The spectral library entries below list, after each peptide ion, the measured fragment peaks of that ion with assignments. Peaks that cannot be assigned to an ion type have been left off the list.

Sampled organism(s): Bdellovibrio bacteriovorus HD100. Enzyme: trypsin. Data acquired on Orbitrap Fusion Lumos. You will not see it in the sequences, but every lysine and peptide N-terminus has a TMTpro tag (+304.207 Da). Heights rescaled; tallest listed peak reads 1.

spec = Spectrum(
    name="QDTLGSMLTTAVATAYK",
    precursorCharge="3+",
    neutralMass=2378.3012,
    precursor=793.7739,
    MZ=np.array([136.075, 451.320, 614.383, 685.419, 786.466, 857.504, 888.472, 906.483, 1037.524]),
    abundance=np.array([0.23, 0.61, 1.00, 0.18, 0.20, 0.16, 0.25, 0.27, 0.30]),
    label=["imm(Y)", "y1", "y2", "y3", "y4", "y5", "b6-H2O", "b6", "b7"]
)
Chance of being right: 99%